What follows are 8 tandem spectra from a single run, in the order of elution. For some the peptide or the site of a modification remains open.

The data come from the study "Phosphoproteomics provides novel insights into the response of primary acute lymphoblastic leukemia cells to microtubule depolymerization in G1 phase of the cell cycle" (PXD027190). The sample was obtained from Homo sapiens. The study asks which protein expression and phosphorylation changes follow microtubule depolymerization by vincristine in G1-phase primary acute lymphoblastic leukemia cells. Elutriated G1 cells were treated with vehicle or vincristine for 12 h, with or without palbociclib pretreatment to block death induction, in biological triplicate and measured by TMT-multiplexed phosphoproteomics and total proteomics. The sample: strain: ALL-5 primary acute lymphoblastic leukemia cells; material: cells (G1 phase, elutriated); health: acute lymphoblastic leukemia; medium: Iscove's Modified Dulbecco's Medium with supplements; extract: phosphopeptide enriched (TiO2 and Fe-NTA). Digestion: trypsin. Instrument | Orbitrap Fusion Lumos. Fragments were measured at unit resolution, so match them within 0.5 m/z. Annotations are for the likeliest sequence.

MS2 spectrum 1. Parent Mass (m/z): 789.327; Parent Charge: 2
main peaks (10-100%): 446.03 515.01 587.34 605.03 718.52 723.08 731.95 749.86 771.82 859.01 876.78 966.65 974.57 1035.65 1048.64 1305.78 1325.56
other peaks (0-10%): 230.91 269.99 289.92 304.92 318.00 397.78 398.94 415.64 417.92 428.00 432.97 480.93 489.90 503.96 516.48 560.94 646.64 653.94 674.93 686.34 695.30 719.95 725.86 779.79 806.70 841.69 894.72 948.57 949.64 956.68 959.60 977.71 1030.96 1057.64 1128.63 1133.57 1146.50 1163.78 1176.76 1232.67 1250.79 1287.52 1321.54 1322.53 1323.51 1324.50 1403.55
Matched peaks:
966.65	y8
1146.50	b8
1403.55	b10 +QE
587.34	y5-NH3
1048.64	b8-H3PO4
First choice: [+229.1629]-SQS[+79.9663]C[+57.0215]SDTAQER - 0.90 / [+229.1629]-S[+79.9663]QSC[+57.0215]SDTAQER - 0.05
These differ only in where the modification sits.
Mods: a TMT 6/10/11-plex tag on the N-terminus, phosphorylation on S3 and carbamidomethylation on C4 | Explained intensity: 8% | Cleavages seen: 3 of 10 | Source protein: E3 ubiquitin-protein ligase RNF169 (RNF169, Q8NCN4) | Position in protein: 290-300 | Precursor neutral mass: 1576.639 Da | Residues whose order the peaks leave open: S1-S3, C4-A8, Q9-E10

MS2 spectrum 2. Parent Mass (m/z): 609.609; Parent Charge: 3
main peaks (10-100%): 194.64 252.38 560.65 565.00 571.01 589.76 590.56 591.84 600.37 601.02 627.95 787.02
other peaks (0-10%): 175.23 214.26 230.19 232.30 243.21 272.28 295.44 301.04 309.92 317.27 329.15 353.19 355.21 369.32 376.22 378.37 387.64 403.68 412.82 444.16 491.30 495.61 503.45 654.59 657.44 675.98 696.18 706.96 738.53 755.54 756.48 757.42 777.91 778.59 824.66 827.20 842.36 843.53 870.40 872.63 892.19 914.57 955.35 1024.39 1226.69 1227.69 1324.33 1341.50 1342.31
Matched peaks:
175.23	y1 +R
194.64	y3^2+ +GR
503.45	y4 +D
252.38	y4^2+
309.92	y5^2+ +D
491.30	b3 +[+229.1629]-SSS
654.59	b4 +Y
755.54	b5 +T
842.36	b6 +S
600.37	y5-H2O
706.96	y13-H3PO4^2+
824.66	b6-H2O
1226.69	b10-H3PO4
777.91	b13-H3PO4^2+
843.53	b6 13C
1227.69	b10-H3PO4 13C
First choice: [+229.1629]-SSSYTSIS[+79.9663]SDDGRR - 0.95 / [+229.1629]-SSSYTSISS[+79.9663]DDGRR - 0.05
These differ only in where the modification sits.
Mods: a TMT 6/10/11-plex tag on the N-terminus and phosphorylation on S8 | Explained intensity: 21% | Cleavages seen: 8 of 13 | Source protein: NK-tumor recognition protein (NKTR, P30414) | Position in protein: 741-754 | Precursor neutral mass: 1825.805 Da | Residues whose order the peaks leave open: S1-S3, I7-S9, G12-R13

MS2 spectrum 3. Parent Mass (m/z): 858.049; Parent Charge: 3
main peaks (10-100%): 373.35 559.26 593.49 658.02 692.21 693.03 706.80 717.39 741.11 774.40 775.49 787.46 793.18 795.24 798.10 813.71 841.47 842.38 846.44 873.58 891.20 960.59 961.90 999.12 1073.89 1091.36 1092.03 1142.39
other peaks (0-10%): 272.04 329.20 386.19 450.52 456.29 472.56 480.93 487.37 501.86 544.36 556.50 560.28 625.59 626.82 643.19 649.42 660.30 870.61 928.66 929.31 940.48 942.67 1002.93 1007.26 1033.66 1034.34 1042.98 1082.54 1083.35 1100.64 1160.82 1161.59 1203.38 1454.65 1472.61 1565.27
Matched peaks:
272.04	y2 +PR
373.35	y3 +T
559.26	y5 +SV
660.30	y6 +T
717.39	y7 +G
774.40	y8 +G
873.58	y9 +V
960.59	y10 +S
480.93	y10^2+
1160.82	y12 +SL
386.19	b1 +[+229.1629]-R
487.37	b2 +T
501.86	b6^2+
706.80	b9^2+ +S[+79.9663]NE
928.66	b14^2+
1100.64	b18^2+
1472.61	y15-H3PO4
556.50	b3-H3PO4
593.49	b8-H3PO4^2+
658.02	b9-H3PO4^2+
798.10	b11-H2O^2+
841.47	b12-H2O^2+
891.20	b13-H2O^2+
1091.36	b18-H2O^2+
741.11	b4 or b10-H2O^2+
560.28	y5 13C
775.49	y8 13C
First choice: [+229.1629]-RTS[+79.9663]STC[+57.0215]S[+79.9663]NESLSVGGTSVTPR - 0.45 / [+229.1629]-RTSS[+79.9663]TC[+57.0215]S[+79.9663]NESLSVGGTSVTPR - 0.30 / [+229.1629]-RTS[+79.9663]S[+79.9663]TC[+57.0215]SNESLSVGGTSVTPR - 0.05 / [+229.1629]-RT[+79.9663]SSTC[+57.0215]S[+79.9663]NESLSVGGTSVTPR - 0.05
These differ only in where the modification sits.
Source protein: TBC1 domain family member 4 (TBC1D4, O60343) | Position in protein: 748-768 | Precursor neutral mass: 2571.125 Da

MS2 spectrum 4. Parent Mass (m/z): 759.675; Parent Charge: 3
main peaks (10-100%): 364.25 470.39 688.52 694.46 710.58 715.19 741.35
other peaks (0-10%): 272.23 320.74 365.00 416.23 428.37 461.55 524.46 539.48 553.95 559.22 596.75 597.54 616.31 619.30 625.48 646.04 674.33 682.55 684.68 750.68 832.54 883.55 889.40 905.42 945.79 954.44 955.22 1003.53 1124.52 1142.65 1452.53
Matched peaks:
272.23	y2 +PR
428.37	y3 +R
364.25	y6^2+ +SVL
470.39	y8^2+ +PD
646.04	y11^2+ +PSS[+79.9663]
674.33	y12^2+ +G
619.30	b4
710.58	y6-NH3
688.52	b5-H3PO4
832.54	b7-H3PO4
889.40	b8-H3PO4
1452.53	b13-H3PO4
954.44	b17-H3PO4^2+
First choice: [+229.1629]-SSSQS[+79.9663]GSGPSS[+79.9663]PDSVLRPR - 0.35 / [+229.1629]-SSSQSGS[+79.9663]GPSS[+79.9663]PDSVLRPR - 0.25 / [+229.1629]-S[+79.9663]SSQSGSGPSS[+79.9663]PDSVLRPR - 0.10 / [+229.1629]-SS[+79.9663]SQSGSGPSS[+79.9663]PDSVLRPR - 0.10
These differ only in where the modification sits.
Source protein: Leucine-rich repeat and calponin homology domain-containing protein 4 (LRCH4, O75427) | Position in protein: 511-529 | Precursor neutral mass: 2276.003 Da

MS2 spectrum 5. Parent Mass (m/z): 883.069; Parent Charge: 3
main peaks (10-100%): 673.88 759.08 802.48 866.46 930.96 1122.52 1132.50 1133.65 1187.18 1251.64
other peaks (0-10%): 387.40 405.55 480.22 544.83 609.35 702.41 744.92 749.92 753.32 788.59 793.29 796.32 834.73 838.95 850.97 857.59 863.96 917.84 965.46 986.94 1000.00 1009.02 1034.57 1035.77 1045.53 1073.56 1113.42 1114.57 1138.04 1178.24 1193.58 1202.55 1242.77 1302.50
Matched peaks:
1132.50	y9
1302.50	y11 +GI
866.46	b11^2+
930.96	b12^2+ +E
1122.52	b15^2+ +S[+79.9663]SE
1034.57	y9-H3PO4
965.46	b13-H3PO4^2+
1138.04	b16-H3PO4^2+
1202.55	b17-H3PO4^2+
1133.65	y9 13C
First choice: [+229.1629]-LEK[+229.1629]EEEEGISQES[+79.9663]SEEEQ - 0.55 / [+229.1629]-LEK[+229.1629]EEEEGISQESS[+79.9663]EEEQ - 0.35 / [+229.1629]-LEK[+229.1629]EEEEGIS[+79.9663]QESSEEEQ - 0.10
These differ only in where the modification sits.
Source protein: High mobility group protein HMG-I/HMG-Y (HMGA1, P17096) | Position in protein: 90-107 | Precursor neutral mass: 2646.185 Da

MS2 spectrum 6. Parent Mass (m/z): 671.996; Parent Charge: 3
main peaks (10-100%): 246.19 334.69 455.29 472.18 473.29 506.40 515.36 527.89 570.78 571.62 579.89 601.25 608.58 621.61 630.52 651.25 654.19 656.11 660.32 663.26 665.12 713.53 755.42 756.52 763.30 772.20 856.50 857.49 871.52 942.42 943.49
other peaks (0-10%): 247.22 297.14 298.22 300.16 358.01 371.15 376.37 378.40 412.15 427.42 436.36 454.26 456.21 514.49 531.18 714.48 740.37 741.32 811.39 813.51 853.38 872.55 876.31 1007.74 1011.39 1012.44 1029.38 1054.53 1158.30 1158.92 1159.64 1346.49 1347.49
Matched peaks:
246.19	y2 +AR
472.18	y4 +PE
334.69	y6^2+ +PV
755.42	y7 +S
378.40	y7^2+
856.50	y8 +T
942.42	b6
1029.38	b7 +S
515.36	b7^2+
579.89	b8^2+ +E
630.52	b9^2+ +T
1346.49	b10 +S
772.20	b12^2+ +PV
454.26	y4-H2O
455.29	y4-NH3
1054.53	y10-H2O
527.89	y10-H2O^2+
660.32	b4-H3PO4
740.37	b4-H2O
853.38	b5-H2O
531.18	b8-H3PO4^2+
570.78	b8-H2O^2+
621.61	b9-H2O^2+
665.12	b10-H2O^2+
713.53	b11-H2O^2+
871.52	b5 or b15-H3PO4^2+
473.29	y4 13C
756.52	y7 13C
857.49	y8 13C
943.49	b6 13C
1347.49	b10 13C
First choice: [+229.1629]-YS[+79.9663]PTLASETSPVPEAR - 0.95
Mods: a TMT 6/10/11-plex tag on the N-terminus and phosphorylation on S2 | Explained intensity: 63% | Cleavages seen: 7 of 15 | Source protein: Rho guanine nucleotide exchange factor TIAM2 (TIAM2, Q8IVF5) | Position in protein: 200-215 | Precursor neutral mass: 2012.966 Da | Residues whose order the peaks leave open: Y1-A6, P11-V12, P13-E14, A15-R16

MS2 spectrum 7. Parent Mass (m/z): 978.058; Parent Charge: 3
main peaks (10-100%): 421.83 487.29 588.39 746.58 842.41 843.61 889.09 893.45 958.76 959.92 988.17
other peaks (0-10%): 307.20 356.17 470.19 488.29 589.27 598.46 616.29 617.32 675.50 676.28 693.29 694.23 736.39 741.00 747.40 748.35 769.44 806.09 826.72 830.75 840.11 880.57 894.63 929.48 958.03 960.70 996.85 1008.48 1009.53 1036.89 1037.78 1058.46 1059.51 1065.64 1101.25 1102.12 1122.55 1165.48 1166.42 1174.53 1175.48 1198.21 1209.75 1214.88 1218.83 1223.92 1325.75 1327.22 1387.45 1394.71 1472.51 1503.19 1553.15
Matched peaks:
487.29	y4
616.29	y5 +E
842.41	y7 +PE
421.83	y7^2+
1058.46	y9 +SE
588.39	b4
675.50	b5 +S
893.45	b7 +AF
1008.48	b8 +D
1065.64	b9 +G
1122.55	b10 +G
1209.75	b11 +S
356.17	b2-H2O
741.00	b14-H3PO4^2+
889.09	b16-H3PO4^2+
996.85	b18-H3PO4^2+
1036.89	b18-H2O^2+
1174.53	b21-H3PO4^2+
746.58	b13^2+ or b6
488.29	y4 13C
589.27	b4 13C
894.63	b7 13C
1009.53	b8 13C
1059.51	y9 13C
First choice: [+229.1629]-GSTISAFDGGSDS[+79.9663]SS[+79.9663]ESEPEEPQSR - 0.25 / [+229.1629]-GSTISAFDGGSDSS[+79.9663]S[+79.9663]ESEPEEPQSR - 0.25 / [+229.1629]-GSTISAFDGGS[+79.9663]DSSS[+79.9663]ESEPEEPQSR - 0.15 / [+229.1629]-GSTISAFDGGSDS[+79.9663]S[+79.9663]SESEPEEPQSR - 0.10
These differ only in where the modification sits.
Precursor neutral mass: 2931.152 Da

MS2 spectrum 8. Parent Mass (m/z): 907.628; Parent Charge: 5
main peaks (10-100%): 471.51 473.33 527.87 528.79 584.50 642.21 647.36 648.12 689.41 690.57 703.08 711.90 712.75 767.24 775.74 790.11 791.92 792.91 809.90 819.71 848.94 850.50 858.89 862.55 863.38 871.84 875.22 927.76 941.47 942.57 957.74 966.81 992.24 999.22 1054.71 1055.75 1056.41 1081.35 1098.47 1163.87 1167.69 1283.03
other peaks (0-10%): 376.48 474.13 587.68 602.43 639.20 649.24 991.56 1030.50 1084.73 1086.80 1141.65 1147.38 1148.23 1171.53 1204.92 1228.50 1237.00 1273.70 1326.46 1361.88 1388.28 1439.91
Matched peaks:
376.48	y1 +K[+229.1629]
473.33	y2 +P
602.43	y3 +E
689.41	y4 +S
647.36	y10^2+
711.90	y11^2+ +E
819.71	y13^2+ +SQ
927.76	y15^2+ +ES
991.56	y17^2+ +GA
1056.41	y18^2+ +E
1030.50	y26^3+
941.47	b7
471.51	b7^2+
1054.71	b8 +L
1167.69	b9 +L
1148.23	b18^2+
1388.28	y24-H2O^2+
1163.87	b19-H3PO4^2+
1228.50	b20-H3PO4^2+
584.50	b9^2+ or y3-H2O
474.13	y2 13C
690.57	y4 13C
942.57	b7 13C
1055.75	b8 13C
First choice: [+229.1629]-LLTAAELLLDYDT[+79.9663]GS[+79.9663]EEAEEGAESSQEPVAHTVSEPK[+229.1629] - 0.35 / [+229.1629]-LLTAAELLLDY[+79.9663]DTGS[+79.9663]EEAEEGAESSQEPVAHTVSEPK[+229.1629] - 0.15 / [+229.1629]-LLTAAELLLDYDTGS[+79.9663]EEAEEGAES[+79.9663]SQEPVAHTVSEPK[+229.1629] - 0.15 / [+229.1629]-LLTAAELLLDYDTGS[+79.9663]EEAEEGAESS[+79.9663]QEPVAHTVSEPK[+229.1629] - 0.10
These differ only in where the modification sits.
Precursor neutral mass: 4533.104 Da